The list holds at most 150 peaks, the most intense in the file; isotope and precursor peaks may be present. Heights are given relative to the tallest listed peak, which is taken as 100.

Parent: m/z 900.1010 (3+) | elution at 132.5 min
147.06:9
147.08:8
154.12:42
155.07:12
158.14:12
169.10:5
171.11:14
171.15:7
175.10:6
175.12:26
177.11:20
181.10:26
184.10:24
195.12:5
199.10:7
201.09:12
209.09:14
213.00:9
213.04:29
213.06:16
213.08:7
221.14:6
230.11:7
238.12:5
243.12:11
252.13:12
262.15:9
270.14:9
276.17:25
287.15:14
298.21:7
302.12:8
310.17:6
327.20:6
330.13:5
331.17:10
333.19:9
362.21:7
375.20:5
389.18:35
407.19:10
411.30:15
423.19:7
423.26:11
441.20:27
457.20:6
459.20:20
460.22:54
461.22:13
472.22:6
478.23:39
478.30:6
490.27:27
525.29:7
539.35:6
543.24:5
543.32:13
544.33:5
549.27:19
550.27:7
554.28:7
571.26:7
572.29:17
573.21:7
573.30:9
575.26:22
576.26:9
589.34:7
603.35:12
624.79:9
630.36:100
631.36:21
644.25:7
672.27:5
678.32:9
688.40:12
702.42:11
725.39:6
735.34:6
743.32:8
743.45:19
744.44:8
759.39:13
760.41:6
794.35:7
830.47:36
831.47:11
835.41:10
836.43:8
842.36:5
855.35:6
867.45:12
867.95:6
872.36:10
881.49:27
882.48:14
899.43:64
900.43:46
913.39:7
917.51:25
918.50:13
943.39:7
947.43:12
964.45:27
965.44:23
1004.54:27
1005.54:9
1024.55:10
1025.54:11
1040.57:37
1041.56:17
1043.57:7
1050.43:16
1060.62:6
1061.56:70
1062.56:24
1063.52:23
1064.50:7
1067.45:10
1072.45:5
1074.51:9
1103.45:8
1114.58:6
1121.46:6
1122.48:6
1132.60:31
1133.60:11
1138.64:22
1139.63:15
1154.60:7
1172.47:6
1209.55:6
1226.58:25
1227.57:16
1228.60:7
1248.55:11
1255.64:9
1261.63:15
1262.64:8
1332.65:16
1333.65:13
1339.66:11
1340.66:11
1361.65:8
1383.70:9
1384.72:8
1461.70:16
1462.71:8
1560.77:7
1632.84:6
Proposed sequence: QPPTAAEDQEAVEAEAGSSSLPSLASR - firm
Elemental formula: C111H180N32O46
Monoisotopic mass: 2697.2729 Da
Protein: Uncharacterized protein (CHLRE_06g285850v5, A0A2K3DPZ3)
Protein positions: 116-142
Organism: Chlamydomonas reinhardtii
Measured neutral mass: 2697.281 Da
Order taken from the database: Q1-E10, P22-L24
Assigned peaks: 175.12 y1 | 209.09 b2-NH3 | 252.13 PTA-H2O internal | 262.15 y2 | 270.14 PTA internal | 333.19 y3 | 407.19 b4-NH3 | 478.23 b5-NH3 | 549.27 b6-NH3 | 550.27 b6-NH3 M+1 | 630.36 y6 | 631.36 y6 M+1 | 678.32 b7-NH3 | 743.45 y7 | 830.47 y8 | 831.47 y8 M+1 | 917.51 y9 | 1004.54 y10 | 1005.54 y10 M+1 | 1050.43 b10-NH3 | 1061.56 y11 | 1062.56 y11 M+1 | 1067.45 b10 | 1114.58 y12-H2O | 1121.46 b11-NH3 | 1132.60 y12 | 1133.60 y12 M+1 | 1261.63 y13 | 1262.64 y13 M+1 | 1332.65 y14 | 1333.65 y14 M+1 | 1461.70 y15 | 1560.77 y16

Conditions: Sampled organism(s): Chlamydomonas reinhardtii. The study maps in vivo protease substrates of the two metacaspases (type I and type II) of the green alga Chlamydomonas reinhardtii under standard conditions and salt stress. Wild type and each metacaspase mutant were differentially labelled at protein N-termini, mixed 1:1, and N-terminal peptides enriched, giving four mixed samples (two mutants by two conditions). Cleavage enzyme: trypsin. Fragmentation: HCD; instrument: Q Exactive HF.